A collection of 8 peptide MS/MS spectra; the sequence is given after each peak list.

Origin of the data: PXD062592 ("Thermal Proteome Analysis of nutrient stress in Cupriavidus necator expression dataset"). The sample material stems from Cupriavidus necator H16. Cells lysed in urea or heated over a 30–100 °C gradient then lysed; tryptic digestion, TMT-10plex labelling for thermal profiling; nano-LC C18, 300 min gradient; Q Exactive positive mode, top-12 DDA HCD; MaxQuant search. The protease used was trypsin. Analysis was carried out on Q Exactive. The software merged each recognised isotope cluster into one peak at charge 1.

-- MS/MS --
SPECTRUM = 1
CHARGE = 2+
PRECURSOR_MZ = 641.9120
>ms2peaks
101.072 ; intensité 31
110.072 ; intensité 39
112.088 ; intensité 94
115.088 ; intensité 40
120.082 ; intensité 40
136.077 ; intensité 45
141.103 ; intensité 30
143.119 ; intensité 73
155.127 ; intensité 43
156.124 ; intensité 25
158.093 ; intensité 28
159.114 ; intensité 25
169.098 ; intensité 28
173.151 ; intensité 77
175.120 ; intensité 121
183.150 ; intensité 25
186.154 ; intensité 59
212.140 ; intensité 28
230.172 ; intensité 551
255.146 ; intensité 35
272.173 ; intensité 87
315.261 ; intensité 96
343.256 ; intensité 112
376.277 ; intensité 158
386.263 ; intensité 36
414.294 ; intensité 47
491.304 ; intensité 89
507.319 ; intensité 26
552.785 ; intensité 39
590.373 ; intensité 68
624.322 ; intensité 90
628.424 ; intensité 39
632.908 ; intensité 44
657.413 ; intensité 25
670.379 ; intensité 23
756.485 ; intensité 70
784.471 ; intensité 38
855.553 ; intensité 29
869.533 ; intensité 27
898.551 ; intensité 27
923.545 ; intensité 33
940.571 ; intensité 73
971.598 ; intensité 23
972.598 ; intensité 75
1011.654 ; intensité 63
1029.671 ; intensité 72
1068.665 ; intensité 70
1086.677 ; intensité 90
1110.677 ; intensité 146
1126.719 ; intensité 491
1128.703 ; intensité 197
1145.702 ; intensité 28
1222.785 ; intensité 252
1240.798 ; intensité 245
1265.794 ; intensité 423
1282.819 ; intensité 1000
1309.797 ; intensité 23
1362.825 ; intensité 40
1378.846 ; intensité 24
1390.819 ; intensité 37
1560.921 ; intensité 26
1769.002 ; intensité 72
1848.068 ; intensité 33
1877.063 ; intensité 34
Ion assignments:
ion	m/z
imm. Q	101.072
imm. R-NH3	112.088
y1-NH3	158.093
y1	175.120
cleaved tag	230.172
y2-NH3	255.146
y2	272.173
a1	315.261
b1	343.256
b2	414.294
b4	628.424
parent-H2O++	632.908
b5	756.485
b6	855.553
y7	869.533
y8-NH3	923.545
y8	940.571
b7	1011.654
parent	1282.819
Proposed peptide: [TMT6plex]-IATLQVRPR 90%
Modifications: a TMT 6/10/11-plex tag on the N-terminus | Molecular formula: C54[13C]4H104N17[15N]O14

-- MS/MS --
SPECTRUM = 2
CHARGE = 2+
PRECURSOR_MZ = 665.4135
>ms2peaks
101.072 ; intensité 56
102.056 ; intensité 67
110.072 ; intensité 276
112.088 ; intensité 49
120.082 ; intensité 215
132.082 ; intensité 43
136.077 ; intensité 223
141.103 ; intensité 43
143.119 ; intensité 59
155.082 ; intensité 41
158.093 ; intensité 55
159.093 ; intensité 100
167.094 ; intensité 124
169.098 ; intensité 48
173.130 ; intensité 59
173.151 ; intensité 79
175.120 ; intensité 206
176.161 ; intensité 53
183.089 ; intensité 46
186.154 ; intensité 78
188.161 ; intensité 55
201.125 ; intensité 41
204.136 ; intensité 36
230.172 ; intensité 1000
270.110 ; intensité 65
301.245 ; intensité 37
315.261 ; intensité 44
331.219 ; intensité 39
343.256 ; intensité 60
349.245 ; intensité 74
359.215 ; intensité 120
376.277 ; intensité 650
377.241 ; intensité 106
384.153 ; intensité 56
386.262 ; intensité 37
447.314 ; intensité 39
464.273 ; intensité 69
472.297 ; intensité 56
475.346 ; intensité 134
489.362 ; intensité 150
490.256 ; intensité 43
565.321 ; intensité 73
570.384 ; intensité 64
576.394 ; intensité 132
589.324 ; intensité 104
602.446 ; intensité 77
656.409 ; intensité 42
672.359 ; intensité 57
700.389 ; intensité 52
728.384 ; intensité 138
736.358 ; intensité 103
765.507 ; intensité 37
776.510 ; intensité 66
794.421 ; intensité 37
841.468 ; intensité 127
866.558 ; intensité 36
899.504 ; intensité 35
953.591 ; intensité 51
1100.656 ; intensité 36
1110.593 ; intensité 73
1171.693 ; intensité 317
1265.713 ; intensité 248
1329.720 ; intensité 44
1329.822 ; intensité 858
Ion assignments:
ion	m/z
imm. F	120.082
imm. Y	136.077
cleaved tag	230.172
a1	349.245
y1	376.277
b1	377.241
b2	464.273
y2	489.362
b3	565.321
y3	602.446
parent-H2O++	656.409
a4	700.389
b4	728.384
y4	765.507
b5	841.468
y5	866.558
y6	953.591
parent	1329.822
Proposed peptide: [TMT6plex]-FSTYIIK[TMT6plex] 99%
Modifications: a TMT 6/10/11-plex tag on the N-terminus and a TMT 6/10/11-plex tag on K7 | Molecular formula: C59[13C]8H106N10[15N]2O15

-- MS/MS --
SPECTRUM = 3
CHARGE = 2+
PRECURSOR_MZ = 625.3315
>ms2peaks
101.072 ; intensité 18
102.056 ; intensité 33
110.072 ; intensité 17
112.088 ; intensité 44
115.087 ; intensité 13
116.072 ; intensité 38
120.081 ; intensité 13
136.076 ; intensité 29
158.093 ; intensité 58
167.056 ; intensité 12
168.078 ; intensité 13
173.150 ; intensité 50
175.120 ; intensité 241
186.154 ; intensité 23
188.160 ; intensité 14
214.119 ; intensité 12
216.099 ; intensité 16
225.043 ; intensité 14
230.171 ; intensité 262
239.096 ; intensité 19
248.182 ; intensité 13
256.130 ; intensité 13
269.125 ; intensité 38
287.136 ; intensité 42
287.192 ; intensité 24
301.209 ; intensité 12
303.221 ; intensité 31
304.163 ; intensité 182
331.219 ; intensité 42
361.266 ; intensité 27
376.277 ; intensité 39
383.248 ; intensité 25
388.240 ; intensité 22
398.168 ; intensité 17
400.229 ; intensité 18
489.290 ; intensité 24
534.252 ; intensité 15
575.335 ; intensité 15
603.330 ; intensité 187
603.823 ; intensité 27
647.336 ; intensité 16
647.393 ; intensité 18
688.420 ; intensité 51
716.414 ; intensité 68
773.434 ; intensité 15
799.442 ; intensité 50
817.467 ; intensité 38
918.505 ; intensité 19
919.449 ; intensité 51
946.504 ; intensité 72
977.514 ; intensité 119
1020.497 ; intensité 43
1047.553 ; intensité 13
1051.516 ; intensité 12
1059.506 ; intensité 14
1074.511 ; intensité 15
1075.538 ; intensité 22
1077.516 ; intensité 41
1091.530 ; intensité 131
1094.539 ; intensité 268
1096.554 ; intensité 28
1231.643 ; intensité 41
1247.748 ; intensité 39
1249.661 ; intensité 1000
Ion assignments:
ion	m/z
imm. E	102.056
imm. R-NH3	112.088
y1-NH3	158.093
y1	175.120
cleaved tag	230.171
y2-NH3	287.136
a1	303.221
y2	304.163
b1	331.219
b2	388.240
b3	489.290
y4	534.252
a4	575.335
b4	603.330
y5	647.336
a5	688.420
b5	716.414
b6	817.467
a7	918.505
y8	919.449
b7	946.504
a8	1047.553
b8	1075.538
parent	1249.661
Proposed peptide: [TMT6plex]-TGTNLTEER 99%
Modifications: a TMT 6/10/11-plex tag on the N-terminus | Molecular formula: C48[13C]4H89N14[15N]O20

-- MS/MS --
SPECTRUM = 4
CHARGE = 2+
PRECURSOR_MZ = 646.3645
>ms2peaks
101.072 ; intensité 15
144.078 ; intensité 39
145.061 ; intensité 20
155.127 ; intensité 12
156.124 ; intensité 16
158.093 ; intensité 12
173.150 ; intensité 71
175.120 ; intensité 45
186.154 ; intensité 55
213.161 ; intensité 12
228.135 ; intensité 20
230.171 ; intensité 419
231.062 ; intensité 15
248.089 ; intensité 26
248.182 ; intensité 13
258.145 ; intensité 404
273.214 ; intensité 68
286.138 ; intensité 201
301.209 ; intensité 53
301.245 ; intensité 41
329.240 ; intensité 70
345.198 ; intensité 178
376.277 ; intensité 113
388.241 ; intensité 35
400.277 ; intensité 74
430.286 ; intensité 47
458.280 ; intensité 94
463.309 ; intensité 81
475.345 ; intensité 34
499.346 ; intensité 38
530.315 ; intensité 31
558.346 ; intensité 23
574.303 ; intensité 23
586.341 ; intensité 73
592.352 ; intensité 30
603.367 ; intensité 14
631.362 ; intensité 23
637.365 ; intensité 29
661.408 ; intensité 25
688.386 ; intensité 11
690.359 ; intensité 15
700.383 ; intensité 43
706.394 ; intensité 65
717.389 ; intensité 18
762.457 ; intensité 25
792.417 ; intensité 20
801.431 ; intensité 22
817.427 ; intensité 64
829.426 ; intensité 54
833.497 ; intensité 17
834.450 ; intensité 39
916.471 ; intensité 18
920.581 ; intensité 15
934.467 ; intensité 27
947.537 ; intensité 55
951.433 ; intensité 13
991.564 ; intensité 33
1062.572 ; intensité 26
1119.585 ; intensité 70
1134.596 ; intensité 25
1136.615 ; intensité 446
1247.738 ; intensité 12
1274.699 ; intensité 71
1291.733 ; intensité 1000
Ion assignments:
ion	m/z
imm. Q	101.072
cleaved tag	230.171
b1	345.198
y1	376.277
a2	430.286
b2	458.280
y2	463.309
a3	558.346
b3	586.341
y3	592.352
parent-H2O++	637.365
y4-H2O	688.386
b4	700.383
y4	706.394
a5	801.431
y5-NH3	817.427
b5	829.426
y5	834.450
y6	947.537
parent	1291.733
Proposed peptide: [TMT6plex]-DLQNESK[TMT6plex] 99%
Modifications: a TMT 6/10/11-plex tag on the N-terminus and a TMT 6/10/11-plex tag on K7 | Molecular formula: C49[13C]8H96N12[15N]2O19

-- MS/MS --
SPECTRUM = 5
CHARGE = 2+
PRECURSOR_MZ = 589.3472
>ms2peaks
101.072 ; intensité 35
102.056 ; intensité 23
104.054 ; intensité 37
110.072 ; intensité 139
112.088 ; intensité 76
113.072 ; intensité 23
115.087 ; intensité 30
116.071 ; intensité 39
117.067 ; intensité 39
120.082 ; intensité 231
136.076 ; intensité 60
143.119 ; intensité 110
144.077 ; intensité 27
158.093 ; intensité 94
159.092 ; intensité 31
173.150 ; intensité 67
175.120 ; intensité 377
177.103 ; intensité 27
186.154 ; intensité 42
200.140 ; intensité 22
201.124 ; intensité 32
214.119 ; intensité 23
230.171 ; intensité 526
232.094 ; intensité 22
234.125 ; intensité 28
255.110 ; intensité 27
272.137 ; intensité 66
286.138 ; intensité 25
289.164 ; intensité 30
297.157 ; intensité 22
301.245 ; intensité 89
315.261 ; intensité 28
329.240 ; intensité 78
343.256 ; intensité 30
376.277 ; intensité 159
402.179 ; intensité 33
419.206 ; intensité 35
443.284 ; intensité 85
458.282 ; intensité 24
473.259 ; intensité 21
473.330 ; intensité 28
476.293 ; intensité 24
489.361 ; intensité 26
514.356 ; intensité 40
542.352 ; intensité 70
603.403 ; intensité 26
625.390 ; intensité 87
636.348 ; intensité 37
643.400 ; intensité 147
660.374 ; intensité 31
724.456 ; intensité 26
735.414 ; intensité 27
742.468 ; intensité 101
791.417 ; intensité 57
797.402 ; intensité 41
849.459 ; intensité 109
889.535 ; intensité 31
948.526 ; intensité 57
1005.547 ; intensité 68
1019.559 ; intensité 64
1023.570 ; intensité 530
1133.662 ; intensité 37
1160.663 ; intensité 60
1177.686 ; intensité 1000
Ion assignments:
ion	m/z
imm. R-NH3	112.088
imm. F	120.082
y1-NH3	158.093
y1	175.120
cleaved tag	230.171
y2-NH3	272.137
y2	289.164
a1	301.245
b1	329.240
y3-NH3	419.206
b2	443.284
a3	514.356
b3	542.352
b4-H2O	625.390
y5	636.348
b4	643.400
b5-H2O	724.456
y6	735.414
b5	742.468
y7	849.459
b6	889.535
parent	1177.686
Proposed peptide: [TMT6plex]-VNVTVFNR 99%
Modifications: a TMT 6/10/11-plex tag on the N-terminus | Molecular formula: C50[13C]4H89N14[15N]O14

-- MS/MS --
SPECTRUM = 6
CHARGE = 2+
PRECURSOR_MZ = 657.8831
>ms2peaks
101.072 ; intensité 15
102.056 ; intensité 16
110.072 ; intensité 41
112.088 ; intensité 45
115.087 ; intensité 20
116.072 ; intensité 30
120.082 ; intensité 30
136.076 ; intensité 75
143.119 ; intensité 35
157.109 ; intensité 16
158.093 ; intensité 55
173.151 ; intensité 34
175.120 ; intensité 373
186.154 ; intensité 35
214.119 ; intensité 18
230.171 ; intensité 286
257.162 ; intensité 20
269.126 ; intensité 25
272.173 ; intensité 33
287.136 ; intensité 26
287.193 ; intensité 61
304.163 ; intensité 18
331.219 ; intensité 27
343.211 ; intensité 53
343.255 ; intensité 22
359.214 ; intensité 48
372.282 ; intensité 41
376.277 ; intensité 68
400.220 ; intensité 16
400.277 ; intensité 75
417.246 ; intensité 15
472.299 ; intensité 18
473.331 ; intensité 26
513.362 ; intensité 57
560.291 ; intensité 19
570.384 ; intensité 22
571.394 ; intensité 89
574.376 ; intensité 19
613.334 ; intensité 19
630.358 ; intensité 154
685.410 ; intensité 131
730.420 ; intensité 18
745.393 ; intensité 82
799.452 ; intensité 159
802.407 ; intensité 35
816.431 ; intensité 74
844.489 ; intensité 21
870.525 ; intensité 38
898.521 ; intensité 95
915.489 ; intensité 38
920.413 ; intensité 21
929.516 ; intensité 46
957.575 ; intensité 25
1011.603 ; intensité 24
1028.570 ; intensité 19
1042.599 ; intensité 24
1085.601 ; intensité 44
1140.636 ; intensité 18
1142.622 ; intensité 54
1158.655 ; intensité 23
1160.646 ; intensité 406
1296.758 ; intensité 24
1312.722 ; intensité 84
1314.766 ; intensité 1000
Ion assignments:
ion	m/z
imm. E	102.056
imm. R-NH3	112.088
y1-H2O	157.109
y1-NH3	158.093
y1	175.120
cleaved tag	230.171
y2-NH3	287.136
b1	287.193
y2	304.163
a2	372.282
y3-NH3	400.220
b2	400.277
y3	417.246
b3	513.362
b4	570.384
y5-NH3	613.334
y5	630.358
b5	685.410
y6	745.393
b6	799.452
y7	802.407
a7	870.525
b7	898.521
y8	915.489
b8	1011.603
y9	1028.570
b9	1140.636
parent	1314.766
Proposed peptide: [TMT6plex]-GLLGDNVIER 99%
Modifications: a TMT 6/10/11-plex tag on the N-terminus | Molecular formula: C54[13C]4H100N15[15N]O18

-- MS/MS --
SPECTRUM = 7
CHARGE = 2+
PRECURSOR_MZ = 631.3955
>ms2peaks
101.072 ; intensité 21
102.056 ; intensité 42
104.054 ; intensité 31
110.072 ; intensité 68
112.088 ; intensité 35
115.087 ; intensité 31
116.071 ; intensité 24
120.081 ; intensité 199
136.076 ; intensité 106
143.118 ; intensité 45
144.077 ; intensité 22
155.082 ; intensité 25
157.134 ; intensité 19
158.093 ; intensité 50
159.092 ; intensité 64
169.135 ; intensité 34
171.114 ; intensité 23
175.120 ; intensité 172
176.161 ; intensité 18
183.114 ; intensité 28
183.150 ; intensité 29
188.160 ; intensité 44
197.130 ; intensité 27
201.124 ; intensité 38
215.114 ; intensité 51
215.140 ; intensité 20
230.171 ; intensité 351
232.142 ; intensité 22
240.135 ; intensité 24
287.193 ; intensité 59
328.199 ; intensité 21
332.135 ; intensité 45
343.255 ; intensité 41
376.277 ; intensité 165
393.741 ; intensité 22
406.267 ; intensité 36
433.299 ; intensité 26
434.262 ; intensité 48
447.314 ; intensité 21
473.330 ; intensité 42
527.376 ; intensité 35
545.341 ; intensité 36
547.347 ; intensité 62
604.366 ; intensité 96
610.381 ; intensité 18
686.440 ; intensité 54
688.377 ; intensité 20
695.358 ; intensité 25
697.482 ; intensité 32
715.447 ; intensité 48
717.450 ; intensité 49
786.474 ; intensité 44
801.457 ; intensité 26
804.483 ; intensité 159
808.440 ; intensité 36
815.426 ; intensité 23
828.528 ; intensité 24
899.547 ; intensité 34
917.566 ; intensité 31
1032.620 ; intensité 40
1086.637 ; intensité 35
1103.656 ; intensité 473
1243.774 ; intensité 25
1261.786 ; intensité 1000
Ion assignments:
ion	m/z
imm. R-NH3	112.088
imm. F	120.081
y1-NH3	158.093
y1	175.120
y2-NH3	215.114
cleaved tag	230.171
y2	232.142
b1	287.193
y3-NH3	328.199
a2	406.267
b2	434.262
y5	545.341
b3	547.347
b4	604.366
y7	715.447
b5	717.450
b6-H2O	786.474
b6	804.483
y8	828.528
b7-H2O	899.547
b7	917.566
parent	1261.786
Proposed peptide: [TMT6plex]-GFIGISLIGR 99%
Modifications: a TMT 6/10/11-plex tag on the N-terminus | Molecular formula: C56[13C]4H101N14[15N]O14

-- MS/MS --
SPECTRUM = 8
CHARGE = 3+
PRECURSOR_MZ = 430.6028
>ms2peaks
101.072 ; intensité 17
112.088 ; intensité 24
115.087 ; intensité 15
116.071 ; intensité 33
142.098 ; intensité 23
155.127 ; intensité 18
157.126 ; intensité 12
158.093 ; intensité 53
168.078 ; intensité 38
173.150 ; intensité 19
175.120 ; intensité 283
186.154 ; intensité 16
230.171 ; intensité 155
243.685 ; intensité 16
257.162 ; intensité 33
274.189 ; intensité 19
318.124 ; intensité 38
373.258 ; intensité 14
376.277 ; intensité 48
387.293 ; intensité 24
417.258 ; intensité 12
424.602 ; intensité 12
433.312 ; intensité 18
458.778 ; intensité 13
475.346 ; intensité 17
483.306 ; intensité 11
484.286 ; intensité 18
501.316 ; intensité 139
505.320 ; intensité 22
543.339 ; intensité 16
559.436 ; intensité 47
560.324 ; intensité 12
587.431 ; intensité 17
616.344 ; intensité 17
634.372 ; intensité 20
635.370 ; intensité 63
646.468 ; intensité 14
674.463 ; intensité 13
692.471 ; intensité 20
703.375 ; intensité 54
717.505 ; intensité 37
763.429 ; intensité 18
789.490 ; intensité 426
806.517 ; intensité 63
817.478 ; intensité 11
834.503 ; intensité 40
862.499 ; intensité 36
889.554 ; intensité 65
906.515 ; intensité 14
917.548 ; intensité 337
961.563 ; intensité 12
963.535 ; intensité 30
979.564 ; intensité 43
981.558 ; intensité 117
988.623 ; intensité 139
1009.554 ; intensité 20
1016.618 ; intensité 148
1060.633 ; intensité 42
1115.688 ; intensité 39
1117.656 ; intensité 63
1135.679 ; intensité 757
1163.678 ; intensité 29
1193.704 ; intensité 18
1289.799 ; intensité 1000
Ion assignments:
ion	m/z
imm. Q	101.072
imm. R-NH3	112.088
y1-NH3	158.093
y1	175.120
cleaved tag	230.171
y2-NH3	257.162
y2	274.189
y3	373.258
parent-H2O+++	424.602
y4-H2O	483.306
y4-NH3	484.286
y4	501.316
a1	559.436
b1	587.431
y5	616.344
a2	646.468
b2	674.463
y6	703.375
b3	789.490
a4	889.554
b4	917.548
a5	988.623
b5	1016.618
b6	1115.688
parent	1289.799
Proposed peptide: [TMT6plex]-K[TMT6plex]SDQVVR 99%
Modifications: a TMT 6/10/11-plex tag on the N-terminus and a TMT 6/10/11-plex tag on K1 | Molecular formula: C50[13C]8H102N14[15N]2O16